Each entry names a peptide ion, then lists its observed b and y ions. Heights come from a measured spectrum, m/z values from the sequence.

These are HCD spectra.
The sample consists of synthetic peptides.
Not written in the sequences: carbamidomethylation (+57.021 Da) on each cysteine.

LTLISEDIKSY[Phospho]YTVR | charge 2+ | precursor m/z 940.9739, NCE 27
175.119 270 y1
215.139 170 b2
274.187 80 y2
328.223 180 b3
441.307 250 b4
612.787 100 y9++
720.824 729 y11++
772.409 370 b7
777.366 719 y12++
781.328 110 y5
833.908 999 y13++
868.360 539 y6
884.432 370 y14++
885.493 150 b8
996.455 719 y7
1109.539 539 y8
1224.566 360 y9
1343.649 110 b11
1353.609 190 y10
1440.641 689 y11
1553.725 90 y12

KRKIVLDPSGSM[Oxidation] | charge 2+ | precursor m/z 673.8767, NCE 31
166.053 270 y1
253.085 150 y2
285.203 20 b2
310.107 120 y3
397.139 50 y4
413.298 30 b3
427.285 20 b7++
475.811 30 b8++
494.192 889 y5
519.327 50 b9++
526.382 60 b4
547.838 70 b10++
591.354 250 b11++
609.218 120 y6
609.829 20 y11++
625.451 120 b5
722.303 30 y7
738.535 180 b6
821.371 20 y8
853.562 999 b7
950.615 20 b8
1037.647 50 b9
1094.668 80 b10

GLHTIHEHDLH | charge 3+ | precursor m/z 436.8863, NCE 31
156.077 999 y1
171.113 40 b2
261.127 90 y4++
269.161 270 y2
308.172 120 b3
325.648 30 y5++
330.185 60 b6++
384.188 100 y3
394.178 190 y6++
409.219 60 b4
450.720 40 y7++
463.236 20 b8++
501.244 180 y8++
520.749 150 b9++
521.247 210 y4
569.773 150 y9++
650.289 80 y5
659.362 20 b6
787.348 60 y6
900.432 20 y7
1001.480 20 y8

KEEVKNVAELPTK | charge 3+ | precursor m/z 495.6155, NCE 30
147.113 140 y1
248.160 60 y2
258.145 70 b2
307.679 20 b5++
329.692 20 y6++
345.213 739 y3
364.701 140 b6++
379.226 10 y7++
387.187 60 b3
414.235 50 b7++
449.753 20 b8++
458.297 280 y4
486.256 280 b4
500.295 110 y9++
514.275 30 b9++
549.830 10 y10++
570.817 60 b10++
587.340 350 y5
614.351 60 b5
619.343 20 b11++
658.377 999 y6
728.394 230 b6
757.445 480 y7
827.462 60 b7
1027.542 30 b9

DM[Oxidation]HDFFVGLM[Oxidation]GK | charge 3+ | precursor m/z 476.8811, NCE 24
204.134 30 y2
261.141 30 y5++
310.675 100 y6++
331.616 20 b5++
351.170 90 y3
400.129 20 b3
405.150 80 b6++
454.684 10 b7++
464.254 80 y4
515.155 70 b4
521.275 999 y5
620.344 290 y6
662.224 260 b5
767.412 20 y7
809.292 420 b6
908.361 10 b7